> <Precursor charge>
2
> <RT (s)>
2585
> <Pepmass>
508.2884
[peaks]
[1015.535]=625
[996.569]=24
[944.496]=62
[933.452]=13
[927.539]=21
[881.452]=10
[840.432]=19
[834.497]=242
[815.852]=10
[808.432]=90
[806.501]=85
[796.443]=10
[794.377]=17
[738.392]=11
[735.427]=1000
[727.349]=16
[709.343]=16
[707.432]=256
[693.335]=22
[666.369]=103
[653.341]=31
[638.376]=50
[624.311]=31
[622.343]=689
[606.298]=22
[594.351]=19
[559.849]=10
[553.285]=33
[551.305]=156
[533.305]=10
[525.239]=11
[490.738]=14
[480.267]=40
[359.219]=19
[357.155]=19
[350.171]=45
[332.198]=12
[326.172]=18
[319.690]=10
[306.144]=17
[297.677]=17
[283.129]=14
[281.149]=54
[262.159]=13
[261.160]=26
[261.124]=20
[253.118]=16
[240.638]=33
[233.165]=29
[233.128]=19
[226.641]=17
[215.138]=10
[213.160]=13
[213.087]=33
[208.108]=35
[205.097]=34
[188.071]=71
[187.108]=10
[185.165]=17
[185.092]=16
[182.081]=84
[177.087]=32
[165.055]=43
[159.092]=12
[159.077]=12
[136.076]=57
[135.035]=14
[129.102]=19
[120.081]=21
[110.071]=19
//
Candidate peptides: {"SRVHAALVY": "99%"}
Modifications: none | Monoisotopic mass: 1014.5611 Da | Error: +1.2 ppm | Cleavages seen: 5 of 8 | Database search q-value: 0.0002
Annotated peaks: 110.071 (immonium H); 136.076 (immonium Y); 182.081 (y1); 185.165 (internal LV-28); 213.160 (internal LV); 240.638 (b4^2); 281.149 (y2); 480.267 (b4); 551.305 (b5); 594.351 (a6); 622.343 (b6); 707.432 (a7); 735.427 (b7); 806.501 (a8); 834.497 (b8)

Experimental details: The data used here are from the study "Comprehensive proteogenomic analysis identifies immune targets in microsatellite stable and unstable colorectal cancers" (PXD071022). The origin of the sample is Homo sapiens. Sample conditions: material: primary tumor tissue (colon); clinical group: colorectal adenocarcinoma; extract: HLA class I peptides (W6/32 immunoprecipitation). No digest: the peptides were measured without adding a protease. The mass spectrometer was Orbitrap Ascend.